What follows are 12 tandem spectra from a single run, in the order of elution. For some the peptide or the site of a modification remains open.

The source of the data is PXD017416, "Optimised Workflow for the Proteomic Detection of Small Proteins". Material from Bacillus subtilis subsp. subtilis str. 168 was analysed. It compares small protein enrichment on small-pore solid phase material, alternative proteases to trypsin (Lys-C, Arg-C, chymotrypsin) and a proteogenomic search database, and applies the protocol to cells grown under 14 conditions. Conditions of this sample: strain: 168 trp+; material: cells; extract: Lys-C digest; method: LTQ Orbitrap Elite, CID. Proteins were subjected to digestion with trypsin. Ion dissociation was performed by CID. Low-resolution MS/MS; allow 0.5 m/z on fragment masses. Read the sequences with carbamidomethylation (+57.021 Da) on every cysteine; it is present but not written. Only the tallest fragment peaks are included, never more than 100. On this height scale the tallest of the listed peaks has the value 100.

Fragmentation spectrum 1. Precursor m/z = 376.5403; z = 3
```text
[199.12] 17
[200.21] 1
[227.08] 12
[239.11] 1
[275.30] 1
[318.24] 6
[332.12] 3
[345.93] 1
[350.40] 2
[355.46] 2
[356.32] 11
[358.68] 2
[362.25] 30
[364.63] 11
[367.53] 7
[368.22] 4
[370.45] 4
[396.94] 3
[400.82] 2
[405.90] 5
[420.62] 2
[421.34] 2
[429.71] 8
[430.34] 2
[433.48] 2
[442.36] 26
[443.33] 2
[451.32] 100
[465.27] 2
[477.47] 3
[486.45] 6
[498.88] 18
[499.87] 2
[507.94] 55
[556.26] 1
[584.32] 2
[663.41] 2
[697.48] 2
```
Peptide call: ILTHTEDK(+43.01)K, probability 80%; else ILTHTEDKK(+43.01), probability 10%
Source protein: ATP-dependent Clp protease proteolytic subunit (clpP, P80244)
Identified fragments for the leading candidate: y7^2 = 451.32, y8^2 = 507.94, y7-H2O^2 = 442.36, y8-H2O^2 = 498.88, a2 = 199.12, b2 = 227.08, y2 = 318.24, b7^2 = 405.90, y5^2 = 332.12, y6^2 = 400.82

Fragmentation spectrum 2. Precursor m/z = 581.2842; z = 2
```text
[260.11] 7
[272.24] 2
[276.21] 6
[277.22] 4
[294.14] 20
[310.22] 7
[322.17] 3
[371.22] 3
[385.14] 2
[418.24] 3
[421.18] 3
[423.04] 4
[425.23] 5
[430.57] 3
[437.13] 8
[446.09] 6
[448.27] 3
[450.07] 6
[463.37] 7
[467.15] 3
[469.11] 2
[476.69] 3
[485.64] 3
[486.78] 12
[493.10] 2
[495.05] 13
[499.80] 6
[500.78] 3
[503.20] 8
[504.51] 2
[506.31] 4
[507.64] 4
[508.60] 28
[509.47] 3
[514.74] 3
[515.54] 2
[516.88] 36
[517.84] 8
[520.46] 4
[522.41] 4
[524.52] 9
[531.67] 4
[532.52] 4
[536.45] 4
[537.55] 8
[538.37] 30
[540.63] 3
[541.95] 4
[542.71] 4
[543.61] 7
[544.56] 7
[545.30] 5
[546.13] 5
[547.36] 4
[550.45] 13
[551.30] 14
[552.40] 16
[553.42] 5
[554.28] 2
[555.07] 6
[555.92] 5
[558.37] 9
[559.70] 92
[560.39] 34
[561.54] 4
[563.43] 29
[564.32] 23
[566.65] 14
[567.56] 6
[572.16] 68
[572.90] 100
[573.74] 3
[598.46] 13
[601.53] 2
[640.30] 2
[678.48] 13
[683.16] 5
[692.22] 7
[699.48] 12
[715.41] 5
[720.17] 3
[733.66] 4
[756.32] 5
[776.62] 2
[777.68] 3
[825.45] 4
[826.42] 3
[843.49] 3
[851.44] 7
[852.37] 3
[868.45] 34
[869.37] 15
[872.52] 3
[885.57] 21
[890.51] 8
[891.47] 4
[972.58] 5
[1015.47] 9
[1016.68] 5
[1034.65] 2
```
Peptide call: (+43.01)-NNPDRVEFK, probability 85%
Precursor mass error: -3.1 ppm
Intensity explained: 20%
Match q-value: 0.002
Source protein: Large ribosomal subunit protein bL33A (rpmGA, P56849)
Identified fragments: precursor-H2O^2 = 572.16, b7 = 868.45, y2 = 294.14, b7 isotope = 869.37, y5 = 678.48, b8 = 1015.47, y7 = 890.51, b7-NH3 = 851.44, y2-H2O = 276.21, y7 isotope = 891.47, y4 = 522.41, b7-NH3 isotope = 852.37, b4-NH3 = 467.15, y7-H2O = 872.52, b2 = 272.24, b5 = 640.30

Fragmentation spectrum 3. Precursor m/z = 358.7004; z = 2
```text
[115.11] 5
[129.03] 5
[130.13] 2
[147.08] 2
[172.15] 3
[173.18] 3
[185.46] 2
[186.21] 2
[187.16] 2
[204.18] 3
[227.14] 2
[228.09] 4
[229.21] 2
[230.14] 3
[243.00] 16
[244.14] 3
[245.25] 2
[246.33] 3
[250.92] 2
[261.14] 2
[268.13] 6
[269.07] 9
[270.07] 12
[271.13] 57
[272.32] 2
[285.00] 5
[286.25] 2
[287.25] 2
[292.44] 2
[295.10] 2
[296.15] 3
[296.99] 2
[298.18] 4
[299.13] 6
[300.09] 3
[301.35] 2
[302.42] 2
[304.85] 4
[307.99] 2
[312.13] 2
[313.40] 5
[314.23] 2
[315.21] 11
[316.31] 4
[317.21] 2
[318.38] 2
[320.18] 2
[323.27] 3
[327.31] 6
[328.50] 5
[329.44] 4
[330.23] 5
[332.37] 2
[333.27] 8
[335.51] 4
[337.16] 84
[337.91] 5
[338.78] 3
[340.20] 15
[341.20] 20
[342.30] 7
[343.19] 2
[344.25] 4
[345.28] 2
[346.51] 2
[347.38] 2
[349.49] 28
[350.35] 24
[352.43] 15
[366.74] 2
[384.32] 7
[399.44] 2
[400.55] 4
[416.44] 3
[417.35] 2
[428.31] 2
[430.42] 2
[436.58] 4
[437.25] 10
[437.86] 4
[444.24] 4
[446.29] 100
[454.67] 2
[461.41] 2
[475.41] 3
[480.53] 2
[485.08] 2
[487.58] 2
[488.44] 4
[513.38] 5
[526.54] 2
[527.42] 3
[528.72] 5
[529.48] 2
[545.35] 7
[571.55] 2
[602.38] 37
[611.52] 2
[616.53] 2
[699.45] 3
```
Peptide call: (+43.01)-AGVIEGK, probability 90%
Precursor mass error: -0.3 ppm
Intensity explained: 38%
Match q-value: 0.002
Source protein: Large ribosomal subunit protein uL10 (rplJ, P42923)
Identified fragments: y4 = 446.29, b3 = 271.13, y6 = 602.38, precursor-H2O^2 = 349.49, y3-H2O = 315.21, y3 = 333.27, b4 = 384.32, y5 = 545.35, b5 = 513.38, b1 = 115.11, b2 = 172.15, y2 = 204.18

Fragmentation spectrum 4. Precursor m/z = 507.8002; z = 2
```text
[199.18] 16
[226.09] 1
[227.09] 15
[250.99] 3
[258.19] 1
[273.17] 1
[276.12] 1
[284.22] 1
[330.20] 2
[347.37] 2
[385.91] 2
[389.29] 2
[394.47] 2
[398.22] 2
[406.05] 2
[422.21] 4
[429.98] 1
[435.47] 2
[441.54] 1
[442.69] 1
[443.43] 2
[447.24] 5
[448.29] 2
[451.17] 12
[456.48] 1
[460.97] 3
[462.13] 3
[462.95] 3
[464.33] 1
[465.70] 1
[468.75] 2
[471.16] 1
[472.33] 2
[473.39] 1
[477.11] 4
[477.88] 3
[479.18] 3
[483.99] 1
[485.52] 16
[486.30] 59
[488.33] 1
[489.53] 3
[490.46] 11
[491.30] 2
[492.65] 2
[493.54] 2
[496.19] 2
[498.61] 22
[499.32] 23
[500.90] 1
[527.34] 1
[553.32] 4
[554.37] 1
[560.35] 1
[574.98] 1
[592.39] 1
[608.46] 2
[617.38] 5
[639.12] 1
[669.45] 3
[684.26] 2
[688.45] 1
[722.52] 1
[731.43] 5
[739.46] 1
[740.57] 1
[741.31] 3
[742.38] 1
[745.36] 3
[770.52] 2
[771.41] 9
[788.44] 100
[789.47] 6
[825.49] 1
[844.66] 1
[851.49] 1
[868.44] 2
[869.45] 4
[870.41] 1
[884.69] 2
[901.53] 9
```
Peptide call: ILGNGK(+43.01)LEK, probability 90%
Precursor mass error: -1.1 ppm
Intensity explained: 48%
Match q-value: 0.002
Source protein: Large ribosomal subunit protein uL15 (rplO, P19946)
Identified fragments: y7 = 788.44, precursor-H2O^2 = 498.61, a2 = 199.18, b2 = 227.09, y8^2 = 451.17, y8 = 901.53, y7-NH3 = 771.41, y7 isotope = 789.47, y5 = 617.38, y6 = 731.43, y3 = 389.29, b4 = 398.22, b8 = 868.44, y7-H2O = 770.52

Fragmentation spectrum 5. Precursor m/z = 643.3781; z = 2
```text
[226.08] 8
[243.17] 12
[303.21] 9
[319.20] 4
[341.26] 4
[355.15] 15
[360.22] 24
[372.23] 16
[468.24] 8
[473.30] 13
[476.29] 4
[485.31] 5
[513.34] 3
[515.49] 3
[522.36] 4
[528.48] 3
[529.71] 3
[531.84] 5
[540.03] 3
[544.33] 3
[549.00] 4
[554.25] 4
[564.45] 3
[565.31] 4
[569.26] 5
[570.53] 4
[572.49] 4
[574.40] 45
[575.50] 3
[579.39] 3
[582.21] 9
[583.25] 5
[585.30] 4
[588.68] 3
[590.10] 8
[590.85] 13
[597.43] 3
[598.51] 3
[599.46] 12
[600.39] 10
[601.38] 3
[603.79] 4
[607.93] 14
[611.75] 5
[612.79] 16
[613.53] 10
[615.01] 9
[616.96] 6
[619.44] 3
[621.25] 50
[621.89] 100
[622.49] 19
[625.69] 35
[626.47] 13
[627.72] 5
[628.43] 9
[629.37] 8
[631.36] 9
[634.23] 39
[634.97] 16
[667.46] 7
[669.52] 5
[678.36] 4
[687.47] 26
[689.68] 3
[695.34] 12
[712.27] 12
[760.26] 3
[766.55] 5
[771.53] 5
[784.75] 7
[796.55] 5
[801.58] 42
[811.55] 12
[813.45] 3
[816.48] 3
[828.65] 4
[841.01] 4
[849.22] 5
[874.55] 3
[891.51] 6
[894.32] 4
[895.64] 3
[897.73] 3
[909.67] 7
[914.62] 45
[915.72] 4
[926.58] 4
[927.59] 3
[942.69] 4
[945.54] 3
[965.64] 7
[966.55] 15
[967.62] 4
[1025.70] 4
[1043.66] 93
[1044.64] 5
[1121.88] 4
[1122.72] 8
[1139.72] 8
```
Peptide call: AK(+43.01)ELNLTLGGVK, probability 80%; else (+43.01)-AKELNLTLGGVK, probability 5%
Source protein: Phosphate acetyltransferase (pta, P39646)
Identified fragments for the leading candidate: y10 = 1043.66, y6 = 574.40, y9 = 914.62, y8 = 801.58, precursor-H2O^2 = 634.23, y7 = 687.47, y4 = 360.22, b3 = 372.23, b9-NH3 = 966.55, b3-NH3 = 355.15, y11^2 = 607.93, y5 = 473.30, b6-NH3 = 695.34, b2 = 243.17, b5 = 599.46, b5-NH3 = 582.21, y3 = 303.21, b2-NH3 = 226.08, b4-NH3 = 468.24, b11-NH3 = 1122.72, b11 = 1139.72, b9-H2O = 965.64, b4 = 485.31, y10 isotope = 1044.64, b7-NH3 = 796.55, y7-H2O = 669.52, y9 isotope = 915.72, b8 = 926.58, y10-H2O = 1025.70, b9-NH3 isotope = 967.62, y6 isotope = 575.50, b7 = 813.45

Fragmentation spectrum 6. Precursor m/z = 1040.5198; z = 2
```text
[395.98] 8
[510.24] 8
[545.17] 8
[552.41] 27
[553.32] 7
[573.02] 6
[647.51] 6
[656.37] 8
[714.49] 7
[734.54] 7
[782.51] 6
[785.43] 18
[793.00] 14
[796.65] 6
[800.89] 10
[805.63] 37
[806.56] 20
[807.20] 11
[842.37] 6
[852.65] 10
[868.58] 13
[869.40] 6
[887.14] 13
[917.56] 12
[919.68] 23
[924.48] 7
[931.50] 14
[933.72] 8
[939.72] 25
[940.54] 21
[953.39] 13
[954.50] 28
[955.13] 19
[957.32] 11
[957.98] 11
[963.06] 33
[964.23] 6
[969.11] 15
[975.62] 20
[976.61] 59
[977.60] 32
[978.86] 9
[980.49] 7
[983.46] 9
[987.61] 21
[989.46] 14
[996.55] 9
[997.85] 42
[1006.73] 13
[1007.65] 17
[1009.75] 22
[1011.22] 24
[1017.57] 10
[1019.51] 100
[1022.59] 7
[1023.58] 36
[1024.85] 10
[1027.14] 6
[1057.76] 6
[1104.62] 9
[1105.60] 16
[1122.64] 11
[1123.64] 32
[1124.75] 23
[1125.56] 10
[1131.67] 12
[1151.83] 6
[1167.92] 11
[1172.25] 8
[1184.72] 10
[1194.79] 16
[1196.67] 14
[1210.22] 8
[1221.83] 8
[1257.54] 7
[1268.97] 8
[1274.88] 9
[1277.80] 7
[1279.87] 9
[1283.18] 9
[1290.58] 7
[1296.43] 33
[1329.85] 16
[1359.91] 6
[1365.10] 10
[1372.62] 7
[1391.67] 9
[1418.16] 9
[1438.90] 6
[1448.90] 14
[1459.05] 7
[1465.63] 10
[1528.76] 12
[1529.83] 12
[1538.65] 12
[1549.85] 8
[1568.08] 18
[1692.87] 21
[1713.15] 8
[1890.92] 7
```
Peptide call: (+43.01)-ITQQEAATAFGNPGVYIEK, probability 85%
Precursor mass error: -1.1 ppm
Intensity explained: 26%
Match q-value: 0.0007
Source protein: Biotin carboxylase 1 (accC1, P49787)
Identified fragments: y9 = 976.61, y7 = 805.63, y10 = 1123.64, y9 isotope = 977.60, y4 = 552.41, y10 isotope = 1124.75, y8 = 919.68, y7 isotope = 806.56, b7 = 785.43, y11 = 1194.79, b8-H2O = 868.58, b15 = 1528.76, b15 isotope = 1529.83, b10 = 1104.62, y15-NH3 = 1549.85, y4 isotope = 553.32, y12-H2O = 1277.80, b6 = 714.49, b12-H2O = 1257.54, b13 = 1372.62

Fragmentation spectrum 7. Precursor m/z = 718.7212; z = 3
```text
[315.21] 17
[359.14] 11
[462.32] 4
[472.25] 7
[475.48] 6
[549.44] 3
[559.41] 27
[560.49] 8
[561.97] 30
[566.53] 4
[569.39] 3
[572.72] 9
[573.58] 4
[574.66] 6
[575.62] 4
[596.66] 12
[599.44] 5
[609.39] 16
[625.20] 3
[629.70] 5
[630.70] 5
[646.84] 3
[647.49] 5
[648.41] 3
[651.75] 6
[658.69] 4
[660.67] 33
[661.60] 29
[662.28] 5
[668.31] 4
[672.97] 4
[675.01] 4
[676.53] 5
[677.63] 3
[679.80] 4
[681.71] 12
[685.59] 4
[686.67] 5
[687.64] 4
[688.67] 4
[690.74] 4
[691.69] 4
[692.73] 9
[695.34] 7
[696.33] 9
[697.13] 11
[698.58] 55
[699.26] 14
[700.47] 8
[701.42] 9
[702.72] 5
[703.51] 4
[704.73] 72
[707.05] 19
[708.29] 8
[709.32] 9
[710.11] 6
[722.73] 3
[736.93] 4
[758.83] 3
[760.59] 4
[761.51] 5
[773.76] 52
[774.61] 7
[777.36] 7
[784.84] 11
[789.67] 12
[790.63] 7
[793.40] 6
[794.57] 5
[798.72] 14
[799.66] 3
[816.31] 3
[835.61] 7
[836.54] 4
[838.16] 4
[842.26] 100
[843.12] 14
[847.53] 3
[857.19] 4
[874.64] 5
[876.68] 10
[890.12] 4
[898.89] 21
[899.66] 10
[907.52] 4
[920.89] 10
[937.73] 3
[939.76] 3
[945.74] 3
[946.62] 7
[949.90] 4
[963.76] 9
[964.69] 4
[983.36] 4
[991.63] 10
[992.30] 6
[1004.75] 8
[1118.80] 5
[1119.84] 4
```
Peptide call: (+43.01)-EWLHIARIEQLYPFPAK, probability 85%
Precursor mass error: -0.2 ppm
Intensity explained: 43%
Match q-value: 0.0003
Source protein: 2-oxoglutarate dehydrogenase E1 component (odhA, P23129)
Identified fragments: y14^2 = 842.26, y13^2 = 773.76, b10^2 = 660.67, y14^3 = 561.97, y5 = 559.41, y15^2 = 898.89, y3 = 315.21, b4 = 609.39, b12^2 = 798.72, b12-H2O^2 = 789.67, b9^2 = 596.66, y11^2 = 681.71, b2 = 359.14, y16^2 = 991.63, b14^2 = 920.89, y8 = 963.76, b16^2 = 1004.75, y5 isotope = 560.49, b3 = 472.25, y7 = 835.61, b6 = 793.40, y8 isotope = 964.69, y7 isotope = 836.54, y4 = 462.32

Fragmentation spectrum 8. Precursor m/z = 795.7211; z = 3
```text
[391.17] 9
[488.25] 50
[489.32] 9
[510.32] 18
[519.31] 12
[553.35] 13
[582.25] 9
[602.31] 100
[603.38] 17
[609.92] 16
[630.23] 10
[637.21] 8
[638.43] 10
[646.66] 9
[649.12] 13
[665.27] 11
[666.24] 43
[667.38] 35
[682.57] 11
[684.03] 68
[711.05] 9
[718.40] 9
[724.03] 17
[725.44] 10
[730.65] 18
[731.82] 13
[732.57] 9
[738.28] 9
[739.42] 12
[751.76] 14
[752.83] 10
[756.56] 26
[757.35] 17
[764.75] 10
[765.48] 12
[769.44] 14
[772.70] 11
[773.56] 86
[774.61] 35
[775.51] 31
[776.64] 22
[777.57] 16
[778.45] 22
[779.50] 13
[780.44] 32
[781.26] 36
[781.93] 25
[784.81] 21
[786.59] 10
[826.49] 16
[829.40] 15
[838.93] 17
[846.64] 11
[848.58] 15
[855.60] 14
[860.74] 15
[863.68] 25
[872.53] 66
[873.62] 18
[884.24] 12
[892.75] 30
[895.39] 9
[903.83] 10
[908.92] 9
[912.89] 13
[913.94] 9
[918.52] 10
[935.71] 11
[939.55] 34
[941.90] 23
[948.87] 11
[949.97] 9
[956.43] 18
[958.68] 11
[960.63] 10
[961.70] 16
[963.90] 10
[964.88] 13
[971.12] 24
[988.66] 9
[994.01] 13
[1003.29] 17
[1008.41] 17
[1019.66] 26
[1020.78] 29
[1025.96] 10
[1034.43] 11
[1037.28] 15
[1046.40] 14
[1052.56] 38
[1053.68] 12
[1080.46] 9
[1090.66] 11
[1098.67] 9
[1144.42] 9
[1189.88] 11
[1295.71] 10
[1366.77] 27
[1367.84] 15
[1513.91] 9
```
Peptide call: FFEEICLLDQAFVK(+43.01)NPDEK, probability 90%
Precursor mass error: +2.4 ppm
Intensity explained: 44%
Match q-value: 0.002
Source protein: Elongation factor Ts (tsf, P80700)
Identified fragments: y5 = 602.31, y6 = 773.56, b11^2 = 684.03, y7 = 872.53, y4 = 488.25, b5 = 666.24, b8 = 1052.56, y6 isotope = 774.61, b7 = 939.55, y13^2 = 780.44, b14^2 = 892.75, b11 = 1366.77, y8 = 1019.66, y7 isotope = 873.62, y12^2 = 724.03, y5 isotope = 603.38, y10^2 = 609.92, b6 = 826.49, b11 isotope = 1367.84, y14^2 = 860.74, b4 = 553.35, b8 isotope = 1053.68, y9 = 1090.66, b10 = 1295.71, b12 = 1513.91, y4 isotope = 489.32, y3 = 391.17

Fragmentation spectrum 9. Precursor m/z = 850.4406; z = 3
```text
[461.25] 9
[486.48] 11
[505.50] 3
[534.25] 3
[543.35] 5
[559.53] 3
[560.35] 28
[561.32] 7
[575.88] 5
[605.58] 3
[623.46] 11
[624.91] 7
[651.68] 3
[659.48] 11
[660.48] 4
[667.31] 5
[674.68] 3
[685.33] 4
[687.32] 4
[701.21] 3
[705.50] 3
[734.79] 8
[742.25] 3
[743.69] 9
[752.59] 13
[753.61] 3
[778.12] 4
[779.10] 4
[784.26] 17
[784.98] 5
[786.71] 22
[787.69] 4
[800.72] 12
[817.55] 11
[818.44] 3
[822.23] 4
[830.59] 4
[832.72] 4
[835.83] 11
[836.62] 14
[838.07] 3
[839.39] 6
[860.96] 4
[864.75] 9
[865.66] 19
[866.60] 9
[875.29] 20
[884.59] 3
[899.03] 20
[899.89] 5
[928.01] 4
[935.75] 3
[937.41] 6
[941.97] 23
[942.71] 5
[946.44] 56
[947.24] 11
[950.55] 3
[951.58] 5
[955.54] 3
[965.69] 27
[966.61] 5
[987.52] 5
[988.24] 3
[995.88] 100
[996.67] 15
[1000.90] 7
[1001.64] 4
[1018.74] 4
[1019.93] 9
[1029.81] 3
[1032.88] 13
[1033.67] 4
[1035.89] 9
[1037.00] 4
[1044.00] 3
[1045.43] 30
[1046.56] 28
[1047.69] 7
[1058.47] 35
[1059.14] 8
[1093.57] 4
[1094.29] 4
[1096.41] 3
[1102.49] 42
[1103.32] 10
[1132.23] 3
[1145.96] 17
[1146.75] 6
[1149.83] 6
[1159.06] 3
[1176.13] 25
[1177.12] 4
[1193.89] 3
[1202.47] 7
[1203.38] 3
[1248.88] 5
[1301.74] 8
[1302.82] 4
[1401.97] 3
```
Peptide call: (+43.01)-GVFNVVYGAHDVVNGILEHPEIK, probability 80%
Identified fragments: y18^2 = 995.88, y17^2 = 946.44, y20^2 = 1102.49, y19^2 = 1045.43, b5 = 560.35, b15^2 = 786.71, y7 = 865.66, y21^3 = 784.26, b21^2 = 1145.96, b19^2 = 1032.88, y6 = 752.59, y14^2 = 800.72, y22^3 = 817.55, y5 = 623.46, y4 = 486.48, b6 = 659.48, b4 = 461.25, y7 isotope = 866.60, y9 = 1035.89, y16^2 = 864.75, b12 = 1301.74, b5 isotope = 561.32, y10 = 1149.83, y11 = 1248.88, y9-NH3 = 1018.74, b6 isotope = 660.48, y9 isotope = 1037.00, b12 isotope = 1302.82, b9 = 950.55, y12^2 = 674.68, y6 isotope = 753.61

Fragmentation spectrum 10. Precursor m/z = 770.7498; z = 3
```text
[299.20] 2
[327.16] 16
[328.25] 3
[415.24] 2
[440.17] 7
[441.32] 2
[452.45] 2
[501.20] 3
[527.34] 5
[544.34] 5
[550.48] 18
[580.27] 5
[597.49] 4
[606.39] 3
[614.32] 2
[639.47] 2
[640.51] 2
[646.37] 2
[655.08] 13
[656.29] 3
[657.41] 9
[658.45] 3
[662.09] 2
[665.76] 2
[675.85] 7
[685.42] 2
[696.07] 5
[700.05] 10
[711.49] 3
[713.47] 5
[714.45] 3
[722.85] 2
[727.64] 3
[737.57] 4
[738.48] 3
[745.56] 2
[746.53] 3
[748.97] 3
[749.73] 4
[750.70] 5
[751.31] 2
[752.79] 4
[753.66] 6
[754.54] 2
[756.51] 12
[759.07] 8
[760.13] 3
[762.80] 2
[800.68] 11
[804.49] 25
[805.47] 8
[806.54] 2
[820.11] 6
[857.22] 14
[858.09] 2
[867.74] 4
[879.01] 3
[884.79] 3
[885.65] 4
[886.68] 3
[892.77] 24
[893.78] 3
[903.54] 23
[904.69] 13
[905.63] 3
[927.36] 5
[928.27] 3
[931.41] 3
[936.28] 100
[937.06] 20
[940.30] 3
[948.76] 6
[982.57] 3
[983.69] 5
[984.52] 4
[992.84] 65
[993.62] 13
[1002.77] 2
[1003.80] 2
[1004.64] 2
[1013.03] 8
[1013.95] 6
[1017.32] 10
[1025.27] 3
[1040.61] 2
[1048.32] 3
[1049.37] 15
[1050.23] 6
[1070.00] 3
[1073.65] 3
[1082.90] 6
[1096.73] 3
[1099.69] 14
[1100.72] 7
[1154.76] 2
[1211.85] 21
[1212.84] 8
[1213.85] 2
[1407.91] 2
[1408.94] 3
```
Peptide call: (+43.01)-GLLISAIRDNDPVVFLEHMK, probability 85%
Precursor mass error: +3.2 ppm
Intensity explained: 61%
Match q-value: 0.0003
Source protein: Pyruvate dehydrogenase E1 component subunit beta (pdhB, P21882)
Identified fragments: y16^2 = 936.28, y17^2 = 992.84, y6 = 804.49, y15^2 = 892.77, y7 = 903.54, b11 = 1211.85, y9^2 = 550.48, b3 = 327.16, y18^2 = 1049.37, y14^2 = 857.22, y9 = 1099.69, b12^2 = 655.08, y7 isotope = 904.69, y13^2 = 800.68, y18^3 = 700.05, b18^2 = 1017.32, y5 = 657.41, b11 isotope = 1212.84, y6 isotope = 805.47, y9 isotope = 1100.72, y4 = 544.34, b8 = 867.74, b10 = 1096.73, y5 isotope = 658.45, b7 = 711.49, b9 = 982.57, b11^2 = 606.39, y3 = 415.24, b13 = 1407.91

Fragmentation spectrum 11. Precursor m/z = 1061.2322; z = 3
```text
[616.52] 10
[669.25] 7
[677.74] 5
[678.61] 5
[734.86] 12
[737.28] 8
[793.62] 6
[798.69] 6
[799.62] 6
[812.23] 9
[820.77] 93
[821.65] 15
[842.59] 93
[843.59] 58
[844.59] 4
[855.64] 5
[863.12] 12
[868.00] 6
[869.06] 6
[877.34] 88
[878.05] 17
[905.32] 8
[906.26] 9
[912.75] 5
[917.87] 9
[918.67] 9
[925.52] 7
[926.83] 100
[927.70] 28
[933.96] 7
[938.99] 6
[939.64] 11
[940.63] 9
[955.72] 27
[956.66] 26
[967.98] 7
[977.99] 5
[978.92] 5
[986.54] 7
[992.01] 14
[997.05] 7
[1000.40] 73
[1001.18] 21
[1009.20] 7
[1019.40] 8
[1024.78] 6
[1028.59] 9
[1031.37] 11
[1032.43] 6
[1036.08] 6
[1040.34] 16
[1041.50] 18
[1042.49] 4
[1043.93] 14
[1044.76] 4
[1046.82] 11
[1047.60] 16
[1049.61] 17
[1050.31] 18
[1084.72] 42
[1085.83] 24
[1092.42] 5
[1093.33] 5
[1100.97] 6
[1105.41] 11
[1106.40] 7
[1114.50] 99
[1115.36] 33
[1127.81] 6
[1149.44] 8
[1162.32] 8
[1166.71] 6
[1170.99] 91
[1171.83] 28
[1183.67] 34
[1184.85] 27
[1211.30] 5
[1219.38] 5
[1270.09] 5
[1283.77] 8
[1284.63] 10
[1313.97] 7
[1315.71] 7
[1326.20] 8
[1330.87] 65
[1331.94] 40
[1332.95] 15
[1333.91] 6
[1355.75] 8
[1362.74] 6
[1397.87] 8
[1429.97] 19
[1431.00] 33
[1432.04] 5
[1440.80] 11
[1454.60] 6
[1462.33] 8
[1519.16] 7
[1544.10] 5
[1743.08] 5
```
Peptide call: (+43.01)-ARIGITHFAQSELGDIVFVELPEVGAEIK, probability 30%
Identified fragments: b17^2 = 926.83, b20^2 = 1114.50, b15^2 = 820.77, y8 = 842.59, b21^2 = 1170.99, b16^2 = 877.34, b18^2 = 1000.40, y12 = 1330.87, y8 isotope = 843.59, y10 = 1084.72, y12 isotope = 1331.94, y11 = 1183.67, y9 = 955.72, y11 isotope = 1184.85, y10 isotope = 1085.83, y13 = 1429.97, b19^2 = 1049.61, b13^2 = 734.86, b20-H2O^2 = 1105.41, b8 = 939.64, y6 = 616.52, b23^2 = 1283.77, y11-NH3 = 1166.71, b22^2 = 1219.38

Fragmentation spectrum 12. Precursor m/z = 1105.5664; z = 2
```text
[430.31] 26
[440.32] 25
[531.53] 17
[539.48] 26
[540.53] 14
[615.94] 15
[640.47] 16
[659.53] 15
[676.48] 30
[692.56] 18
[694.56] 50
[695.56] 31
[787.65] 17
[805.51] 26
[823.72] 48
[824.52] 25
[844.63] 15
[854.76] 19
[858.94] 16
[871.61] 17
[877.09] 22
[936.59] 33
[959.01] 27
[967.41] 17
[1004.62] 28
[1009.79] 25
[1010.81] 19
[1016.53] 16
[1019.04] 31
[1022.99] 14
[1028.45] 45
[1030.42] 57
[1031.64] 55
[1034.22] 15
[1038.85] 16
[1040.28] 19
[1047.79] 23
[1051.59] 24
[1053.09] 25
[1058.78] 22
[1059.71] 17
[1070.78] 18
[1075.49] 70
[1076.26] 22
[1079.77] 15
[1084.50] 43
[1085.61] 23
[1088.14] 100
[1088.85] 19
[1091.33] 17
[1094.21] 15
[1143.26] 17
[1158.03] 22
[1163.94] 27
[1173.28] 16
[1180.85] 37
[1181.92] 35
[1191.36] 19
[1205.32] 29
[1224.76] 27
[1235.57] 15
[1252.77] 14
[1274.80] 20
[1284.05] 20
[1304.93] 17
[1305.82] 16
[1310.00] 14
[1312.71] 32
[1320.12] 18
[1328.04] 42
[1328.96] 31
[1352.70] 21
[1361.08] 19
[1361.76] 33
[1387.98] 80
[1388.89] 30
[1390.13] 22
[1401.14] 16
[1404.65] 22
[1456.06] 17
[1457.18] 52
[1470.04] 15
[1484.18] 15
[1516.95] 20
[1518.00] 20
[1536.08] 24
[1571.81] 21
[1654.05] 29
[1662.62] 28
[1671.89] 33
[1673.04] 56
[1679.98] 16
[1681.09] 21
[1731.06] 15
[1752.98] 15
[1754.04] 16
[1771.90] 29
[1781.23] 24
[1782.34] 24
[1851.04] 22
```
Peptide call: (+43.01)-IAVLVTDQFEDIEYTSPVK, probability 90%
Precursor mass error: +1.3 ppm
Intensity explained: 27%
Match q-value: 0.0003
Source protein: Putative cysteine protease YraA (yraA, O06006)
Identified fragments: b12 = 1387.98, y6 = 694.56, y7 = 823.72, y11 = 1328.04, y10 = 1180.85, y8 = 936.59, y14 = 1671.89, y11 isotope = 1328.96, b12 isotope = 1388.89, b5 = 539.48, y4 = 430.31, y7-H2O = 805.51, b4 = 440.32, b15 isotope = 1782.34, y9 = 1051.59, b15 = 1781.23, b16-NH3 = 1851.04, b13 = 1516.95, b13 isotope = 1518.00, b11 = 1274.80, y5 = 531.53, y12 = 1456.06, b6 = 640.47, b14 = 1679.98